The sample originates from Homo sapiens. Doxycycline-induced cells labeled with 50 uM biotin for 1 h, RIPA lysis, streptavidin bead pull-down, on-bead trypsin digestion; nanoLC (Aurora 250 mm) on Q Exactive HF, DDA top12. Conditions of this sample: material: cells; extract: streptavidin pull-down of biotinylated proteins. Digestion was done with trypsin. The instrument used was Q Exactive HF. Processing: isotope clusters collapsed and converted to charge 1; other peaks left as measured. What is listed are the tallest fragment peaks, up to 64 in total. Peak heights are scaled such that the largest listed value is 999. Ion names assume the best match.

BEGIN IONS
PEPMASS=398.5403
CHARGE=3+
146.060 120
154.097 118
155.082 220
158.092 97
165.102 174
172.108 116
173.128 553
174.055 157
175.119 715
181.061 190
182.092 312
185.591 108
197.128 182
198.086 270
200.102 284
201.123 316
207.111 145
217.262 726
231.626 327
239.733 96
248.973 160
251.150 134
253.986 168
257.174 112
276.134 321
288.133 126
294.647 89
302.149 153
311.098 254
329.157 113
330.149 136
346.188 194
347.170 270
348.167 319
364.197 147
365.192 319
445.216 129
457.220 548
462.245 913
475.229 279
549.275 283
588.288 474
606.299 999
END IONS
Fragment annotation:
m/z 158.092: y1-NH3
m/z 172.108: a2
m/z 175.119: y1
m/z 182.092: b2-H2O
m/z 200.102: b2
m/z 231.626: y3++
m/z 276.134: internal FQ
m/z 288.133: internal PW[Trp->Kynurenin]
m/z 294.647: y5-H2O++
m/z 329.157: b3-H2O
m/z 347.170: b3
m/z 348.167: y2-NH3
m/z 365.192: y2
m/z 445.216: y3-NH3
m/z 457.220: b4-H2O
m/z 462.245: y3
m/z 475.229: b4
m/z 549.275: y4
m/z 588.288: y5-H2O
m/z 606.299: y5
Peptide matches:
  QAFQIGSPW[Trp->Kynurenin]R - highly likely
Theoretical neutral mass: 1192.5989 Da
Precursor error: +0.1 ppm
Share of listed intensity explained: 59%
Backbone bonds with an ion: 8 of 9
Source protein: Aldehyde dehydrogenase 1A1 (ALDH1A1, P00352)
Neutral mass: 1192.599 Da
Order not fixed by the main ion series: Q1-A2